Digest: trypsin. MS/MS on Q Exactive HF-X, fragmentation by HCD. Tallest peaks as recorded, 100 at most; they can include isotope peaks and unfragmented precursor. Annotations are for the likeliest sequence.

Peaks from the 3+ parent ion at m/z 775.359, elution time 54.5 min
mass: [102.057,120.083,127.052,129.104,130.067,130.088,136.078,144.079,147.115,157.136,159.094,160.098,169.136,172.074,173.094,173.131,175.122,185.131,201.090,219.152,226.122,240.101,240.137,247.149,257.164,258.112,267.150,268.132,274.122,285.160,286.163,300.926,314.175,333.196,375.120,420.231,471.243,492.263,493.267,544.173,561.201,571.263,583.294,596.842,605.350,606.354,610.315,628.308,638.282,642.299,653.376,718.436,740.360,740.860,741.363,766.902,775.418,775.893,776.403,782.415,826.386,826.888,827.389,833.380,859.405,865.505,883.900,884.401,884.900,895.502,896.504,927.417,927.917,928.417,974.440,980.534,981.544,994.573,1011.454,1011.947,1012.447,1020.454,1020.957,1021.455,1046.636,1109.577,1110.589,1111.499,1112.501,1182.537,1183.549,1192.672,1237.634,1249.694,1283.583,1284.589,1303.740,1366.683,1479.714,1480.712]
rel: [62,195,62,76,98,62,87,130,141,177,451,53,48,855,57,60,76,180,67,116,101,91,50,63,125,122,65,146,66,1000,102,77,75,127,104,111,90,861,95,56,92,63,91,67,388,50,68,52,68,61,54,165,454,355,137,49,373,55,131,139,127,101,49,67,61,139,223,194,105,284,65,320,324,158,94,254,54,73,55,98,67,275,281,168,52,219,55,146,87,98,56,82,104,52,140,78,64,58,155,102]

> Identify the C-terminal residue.
K, that is, lysine.

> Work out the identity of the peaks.
102.06 immonium E, 120.08 immonium F, 129.10 y1-18, 130.09 y1-17, 136.08 immonium Y, 144.08 a2, 147.12 y1, 159.09 immonium W, 160.10 immonium W isotope, 172.07 b2, 173.09 int. TA, 257.16 a3, 267.15 b3-18, 268.13 b3-17, 274.12 int. WS, 285.16 b3, 286.16 b3 isotope, 333.20 y2, 375.12 int. SN[+0.9840]GD, 420.23 y3, 471.24 b4, 583.29 y4, 642.30 y10^2, 740.36 y12^2, 740.86 y12^2 isotope, 741.36 y12^2 2nd isotope, 826.39 y14^2, 826.89 y14^2 isotope, 827.39 y14^2 2nd isotope, 859.41 y6, 883.90 y15^2, 884.40 y15^2 isotope, 884.90 y15^2 2nd isotope, 927.42 y16^2, 927.92 y16^2 isotope, 928.42 y16^2 2nd isotope, 974.44 y7, 1011.45 y17-18^2, 1011.95 y17-17^2, 1012.45 y17-17^2 isotope, 1020.45 y17^2, 1020.96 y17^2 isotope, 1021.46 y17^2 2nd isotope, 1111.50 y8, 1112.50 y8 isotope, 1182.54 y9, 1183.55 y9 isotope, 1283.58 y10, 1284.59 y10 isotope, 1479.71 y12, 1480.71 y12 isotope

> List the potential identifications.
NGIWSN[+0.9840]GDPVTAHDFEYSWK
Confidence in the match: confident
Other possibilities: none found

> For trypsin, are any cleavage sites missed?
No missed cleavages.

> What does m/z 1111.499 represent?
That peak, m/z 1111.499, is y8: the last 8 residues (HDFEYSWK), charge 1+.

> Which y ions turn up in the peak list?
y1, y2, y3, y4, y6, y7, y8, y9, y10, y12, y14, y15, y16 and y17.